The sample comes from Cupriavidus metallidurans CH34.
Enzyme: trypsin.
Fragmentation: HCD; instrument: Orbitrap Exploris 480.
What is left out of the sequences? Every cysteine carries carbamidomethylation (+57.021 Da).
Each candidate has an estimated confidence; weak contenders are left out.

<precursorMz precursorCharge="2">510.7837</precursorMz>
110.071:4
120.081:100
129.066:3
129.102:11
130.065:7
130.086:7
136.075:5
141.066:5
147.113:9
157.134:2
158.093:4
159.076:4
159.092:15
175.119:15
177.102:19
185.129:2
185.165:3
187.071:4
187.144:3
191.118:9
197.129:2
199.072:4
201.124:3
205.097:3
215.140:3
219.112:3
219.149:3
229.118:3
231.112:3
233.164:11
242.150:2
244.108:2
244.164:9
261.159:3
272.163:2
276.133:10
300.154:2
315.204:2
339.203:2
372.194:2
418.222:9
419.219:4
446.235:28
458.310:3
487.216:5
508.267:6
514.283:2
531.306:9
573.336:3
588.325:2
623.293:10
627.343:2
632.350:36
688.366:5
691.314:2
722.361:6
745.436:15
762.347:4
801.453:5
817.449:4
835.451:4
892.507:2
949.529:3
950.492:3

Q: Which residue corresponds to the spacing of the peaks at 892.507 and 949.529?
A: gap=57.022; residue=glycine (G); residue mass=57.021

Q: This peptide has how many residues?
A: 9 residues.

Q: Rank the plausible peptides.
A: AGFITLGWR
Confidence: 0.99

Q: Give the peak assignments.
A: immonium F at 120.081, b2 at 129.066, y1-NH3 at 158.093, immonium W at 159.092, y1 at 175.119, internal GF-CO at 177.102, internal IT-CO at 187.144, internal IT-H2O at 197.129, internal GF at 205.097, internal IT at 215.140, internal FI-CO at 233.164, internal GW at 244.108, internal FI at 261.159, internal TLG at 272.163, b3 at 276.133, y3 at 418.222, y4-NH3 at 514.283, y4 at 531.306, y5 at 632.350, y6 at 745.436, y7 at 892.507, y8 at 949.529
Another precursor seems to contribute: ADLVDFWR, charge 2, m/z 511.26; its peaks: b2 at 187.071, b3 at 300.154, y3 at 508.267, y4 at 623.293, y5 at 722.361, y6 at 835.451